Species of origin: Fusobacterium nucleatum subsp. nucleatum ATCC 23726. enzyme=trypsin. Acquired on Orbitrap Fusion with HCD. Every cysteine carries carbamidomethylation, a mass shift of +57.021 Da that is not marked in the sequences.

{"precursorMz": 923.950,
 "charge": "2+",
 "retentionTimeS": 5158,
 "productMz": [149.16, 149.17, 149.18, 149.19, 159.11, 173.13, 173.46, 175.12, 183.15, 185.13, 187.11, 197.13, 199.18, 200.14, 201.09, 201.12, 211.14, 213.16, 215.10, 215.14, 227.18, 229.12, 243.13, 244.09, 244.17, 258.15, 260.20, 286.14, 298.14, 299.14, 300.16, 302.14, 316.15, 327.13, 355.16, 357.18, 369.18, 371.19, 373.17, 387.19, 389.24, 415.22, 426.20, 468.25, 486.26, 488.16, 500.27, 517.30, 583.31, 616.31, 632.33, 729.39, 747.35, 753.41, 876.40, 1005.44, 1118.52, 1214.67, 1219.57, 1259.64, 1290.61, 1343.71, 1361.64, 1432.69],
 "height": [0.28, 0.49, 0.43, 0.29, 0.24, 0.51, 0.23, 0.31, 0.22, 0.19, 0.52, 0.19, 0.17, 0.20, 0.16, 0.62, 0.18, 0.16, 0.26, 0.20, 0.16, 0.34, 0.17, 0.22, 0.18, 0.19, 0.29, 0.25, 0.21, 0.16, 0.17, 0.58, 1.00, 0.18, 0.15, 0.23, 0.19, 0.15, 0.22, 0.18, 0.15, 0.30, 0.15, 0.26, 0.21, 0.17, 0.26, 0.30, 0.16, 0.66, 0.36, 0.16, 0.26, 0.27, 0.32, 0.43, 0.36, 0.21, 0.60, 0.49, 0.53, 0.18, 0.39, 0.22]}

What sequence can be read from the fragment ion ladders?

The precursor ion (m/z 923.950, charge 2+) has a neutral mass of 1845.885 Da.

Starting from water plus a proton (19.018), the y series reads from the C-terminus:
y2 260.20: +241.18 = a gap that could be K + L/I
y3 389.24: +129.04 = E
y4 517.30: +128.06 = Q
y5 632.33: +115.03 = D
y6 747.35: +115.02 = D
y7 876.40: +129.05 = E
y8 1005.44: +129.04 = E
y9 1118.52: +113.08 = L/I
y10 1219.57: +101.05 = T
y11 1290.61: +71.04 = A
y12 1361.64: +71.03 = A
y13 1432.69: +71.05 = A
Delta (MH+ - last y): 414.20 = an open gap

b ladder as read from the N-terminus, with a proton (1.007) as the base:
b2 187.11: +186.10 = a gap that could be S + V
b3 302.14: +115.03 = D
b4 415.22: +113.08 = L/I
b5 486.26: +71.04 = A

Reading, N- to C-terminus: [186.10 Da]DLAAATLEEDDQE[241.18 Da] (unresolved stretches are given as masses). Each L may be isoleucine.

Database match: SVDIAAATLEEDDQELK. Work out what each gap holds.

The gap of 186.10 is SV, calculated 186.100.
The gap of 241.18 is LK, calculated 241.179.
Calculated mass 1845.884 Da; observed 1845.885 Da.

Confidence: almost certain, 99%
Ions assigned: {"y10+": 1219.57, "b3+": 302.14, "y11+": 1290.61, "b2+": 187.11, "y8+": 1005.44, "y12+": 1361.64, "y5+": 632.33, "y9+": 1118.52, "y7+": 876.40, "b4+": 415.22, "y4+": 517.30, "y2+": 260.20, "b5-H2O+": 468.25, "y6+": 747.35, "y4-NH3+": 500.27, "a2+": 159.11, "y13+": 1432.69, "b5+": 486.26, "int DIA": 300.16, "int EDDQ": 488.16, "int QEL": 371.19, "y3+": 389.24}